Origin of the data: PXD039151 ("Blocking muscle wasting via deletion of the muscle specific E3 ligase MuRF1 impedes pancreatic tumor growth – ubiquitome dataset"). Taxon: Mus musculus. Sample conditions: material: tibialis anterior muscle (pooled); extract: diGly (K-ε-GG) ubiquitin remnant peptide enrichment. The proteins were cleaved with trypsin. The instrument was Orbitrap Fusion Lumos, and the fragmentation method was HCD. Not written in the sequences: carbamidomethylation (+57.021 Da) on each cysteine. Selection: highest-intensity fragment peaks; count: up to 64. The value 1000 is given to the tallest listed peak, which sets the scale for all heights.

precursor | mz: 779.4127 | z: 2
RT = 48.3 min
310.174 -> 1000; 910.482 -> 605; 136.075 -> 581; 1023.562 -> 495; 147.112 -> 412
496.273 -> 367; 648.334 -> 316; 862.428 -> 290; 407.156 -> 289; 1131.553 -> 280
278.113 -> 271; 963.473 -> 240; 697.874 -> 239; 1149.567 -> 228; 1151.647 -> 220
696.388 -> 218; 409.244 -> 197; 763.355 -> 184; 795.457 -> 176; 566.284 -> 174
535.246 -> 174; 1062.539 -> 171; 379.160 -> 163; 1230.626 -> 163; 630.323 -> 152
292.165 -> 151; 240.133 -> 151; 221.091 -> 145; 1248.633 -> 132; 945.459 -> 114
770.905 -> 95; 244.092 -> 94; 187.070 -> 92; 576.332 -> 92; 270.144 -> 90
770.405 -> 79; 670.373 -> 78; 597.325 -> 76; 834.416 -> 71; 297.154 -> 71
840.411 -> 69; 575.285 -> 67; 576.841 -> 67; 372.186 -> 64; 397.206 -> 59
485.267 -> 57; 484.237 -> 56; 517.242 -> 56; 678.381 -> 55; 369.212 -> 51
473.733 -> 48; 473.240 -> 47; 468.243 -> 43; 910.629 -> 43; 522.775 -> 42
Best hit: YGGEKIDVTVSVYK, 99%
Formula: C71H112N16O23
Calculated mass: 1556.8086 Da
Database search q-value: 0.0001
Organism: Mus musculus
Residues whose order the peaks leave open: none
Marked peaks:
310.174 -> 1000 (y2); 910.482 -> 605 (y8); 136.075 -> 581 (immonium Y); 1023.562 -> 495 (y9); 147.112 -> 412 (y1)
496.273 -> 367 (y4); 648.334 -> 316 (b6); 862.428 -> 290 (b8); 407.156 -> 289 (b4); 1131.553 -> 280 (b11-H2O)
278.113 -> 271 (b3); 963.473 -> 240 (b9); 697.874 -> 239 (y13++); 1149.567 -> 228 (b11); 1151.647 -> 220 (y10)
696.388 -> 218 (y6); 409.244 -> 197 (y3); 763.355 -> 184 (b7); 795.457 -> 176 (y7); 566.284 -> 174 (b11-H2O++)
535.246 -> 174 (b5); 1062.539 -> 171 (b10); 379.160 -> 163 (a4); 1230.626 -> 163 (b12-H2O); 630.323 -> 152 (b6-H2O)
292.165 -> 151 (y2-H2O); 240.133 -> 151 (unknown); 221.091 -> 145 (b2); 1248.633 -> 132 (b12); 945.459 -> 114 (b9-H2O)
770.905 -> 95 (prec-NH3++); 244.092 -> 94 (internal GGE); 187.070 -> 92 (internal GE); 576.332 -> 92 (y10++); 270.144 -> 90 (unknown)
770.405 -> 79 (prec-H2O++); 670.373 -> 78 (unknown); 597.325 -> 76 (unknown); 834.416 -> 71 (unknown); 297.154 -> 71 (unknown)
840.411 -> 69 (unknown); 575.285 -> 67 (b11++); 576.841 -> 67 (unknown); 372.186 -> 64 (internal GGEK); 397.206 -> 59 (unknown)
485.267 -> 57 (unknown); 484.237 -> 56 (unknown); 517.242 -> 56 (b5-H2O); 678.381 -> 55 (y6-H2O); 369.212 -> 51 (unknown)
473.733 -> 48 (b9-NH3++); 473.240 -> 47 (b9-H2O++); 468.243 -> 43 (unknown); 910.629 -> 43 (unknown); 522.775 -> 42 (b10-H2O++)